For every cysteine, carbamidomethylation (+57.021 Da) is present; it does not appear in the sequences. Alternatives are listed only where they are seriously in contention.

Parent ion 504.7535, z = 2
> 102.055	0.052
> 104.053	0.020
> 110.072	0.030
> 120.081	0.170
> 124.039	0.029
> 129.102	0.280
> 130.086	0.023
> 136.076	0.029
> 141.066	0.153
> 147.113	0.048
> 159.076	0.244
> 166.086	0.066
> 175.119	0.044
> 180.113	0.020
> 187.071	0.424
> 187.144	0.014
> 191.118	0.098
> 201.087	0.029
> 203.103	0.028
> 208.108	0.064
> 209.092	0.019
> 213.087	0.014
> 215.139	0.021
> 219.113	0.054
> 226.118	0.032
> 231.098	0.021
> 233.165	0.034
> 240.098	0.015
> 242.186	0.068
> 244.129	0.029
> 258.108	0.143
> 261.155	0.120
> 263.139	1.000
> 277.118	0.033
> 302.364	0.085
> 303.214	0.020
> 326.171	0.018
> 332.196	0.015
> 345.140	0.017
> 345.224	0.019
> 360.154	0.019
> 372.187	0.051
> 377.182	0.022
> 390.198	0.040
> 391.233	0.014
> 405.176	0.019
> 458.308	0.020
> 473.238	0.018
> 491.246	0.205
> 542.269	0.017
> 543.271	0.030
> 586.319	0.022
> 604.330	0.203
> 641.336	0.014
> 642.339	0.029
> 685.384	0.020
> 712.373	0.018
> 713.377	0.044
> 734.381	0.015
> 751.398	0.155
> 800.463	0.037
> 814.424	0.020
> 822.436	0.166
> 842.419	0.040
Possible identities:
  GEAFLTENK (almost certain)
Modifications: none; Elemental formula: C44H69N11O16; Precursor error: +0.1 ppm; Intensity explained: 57%; Measured neutral mass: 1007.492 Da; Order taken from the database: G1-E2
Interpreted peaks:
102.055	Imm-E
120.081	Imm-F
129.102	y1-H2O
130.086	y1-NH3
147.113	y1
159.076	a2
187.071	b2
187.144	int LT-CO
191.118	int AF-CO
201.087	int EA
203.103	int TE-CO
213.087	int TE-H2O
215.139	int LT
219.113	int AF
231.098	int TE
240.098	b3-H2O
244.129	y2-NH3
258.108	b3
261.155	y2
332.196	int AFL
345.140	int TEN
372.187	y3-H2O
377.182	a4
390.198	y3
405.176	b4
473.238	y4-H2O
491.246	y4
586.319	y5-H2O
604.330	y5
751.398	y6
822.436	y7

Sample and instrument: The sample was taken from Legionella pneumophila. Cleavage enzyme: trypsin. Measured on Q Exactive (HCD).